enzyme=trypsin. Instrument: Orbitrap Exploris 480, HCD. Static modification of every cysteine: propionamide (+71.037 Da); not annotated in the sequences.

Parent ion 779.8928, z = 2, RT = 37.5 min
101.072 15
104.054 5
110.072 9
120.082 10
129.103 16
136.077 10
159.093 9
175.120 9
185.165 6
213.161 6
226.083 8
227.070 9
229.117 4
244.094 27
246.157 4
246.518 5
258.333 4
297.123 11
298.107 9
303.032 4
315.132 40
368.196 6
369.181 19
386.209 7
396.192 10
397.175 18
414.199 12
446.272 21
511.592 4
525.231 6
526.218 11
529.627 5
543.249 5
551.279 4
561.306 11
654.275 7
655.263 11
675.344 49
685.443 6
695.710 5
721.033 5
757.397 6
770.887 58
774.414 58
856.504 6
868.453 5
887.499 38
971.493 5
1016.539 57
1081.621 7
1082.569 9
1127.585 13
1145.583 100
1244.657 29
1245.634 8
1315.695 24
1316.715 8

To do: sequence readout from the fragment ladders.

The precursor is at m/z 779.8928, its charge is 2+, and its neutral mass is 1557.771 Da.

Reading from the C-terminal end, the y series starts at water plus a proton (19.018):
y1 175.120: +156.102 = R
y2 246.157: +71.037 = A
y4 446.272: +200.115 = tentatively L/I + S, or T + V, order unknown
y5 561.306: +115.034 = D
y6 675.344: +114.038 = N
y7 774.414: +99.070 = V
y8 887.499: +113.085 = L/I
y9 1016.539: +129.040 = E
y10 1145.583: +129.044 = E
y11 1244.657: +99.074 = V
y12 1315.695: +71.038 = A
Remainder from the last y ion to MH+: 243.08 = tentatively D + Q, or E + N, or G + W, order unknown

b ions read from the N-terminal end; the starting point is a proton (1.007):
b2 244.094: +243.087 = tentatively D + Q, or E + N, or G + W, order unknown
b3 315.132: +71.038 = A
b4 414.199: +99.067 = V
b5 543.249: +129.050 = E

Sequence with mass gaps: (243.087 Da)AVEELVND(200.115 Da)AR. Each L may be isoleucine.

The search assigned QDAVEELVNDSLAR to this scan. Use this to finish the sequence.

Gap 243.087 -> QD (243.086)
Gap 200.115 -> SL (200.116)
Whole peptide: calculated 1557.763 Da, measured 1557.771.

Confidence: firm, 99%
Fragment ions: 101.072 a1, 175.120 y1, 185.165 internal LV-CO, 213.161 internal LV, 226.083 b2-H2O, 227.070 b2-NH3, 244.094 b2, 246.157 y2, 297.123 b3-H2O, 298.107 b3-NH3, 315.132 b3, 386.209 a4, 396.192 b4-H2O, 397.175 b4-NH3, 414.199 b4, 446.272 y4, 525.231 b5-H2O, 526.218 b5-NH3, 543.249 b5, 561.306 y5, 654.275 b6-H2O, 655.263 b6-NH3, 675.344 y6, 757.397 y7-NH3, 770.887 parent-H2O²⁺, 774.414 y7, 887.499 y8, 1016.539 y9, 1127.585 y10-H2O, 1145.583 y10, 1244.657 y11, 1315.695 y12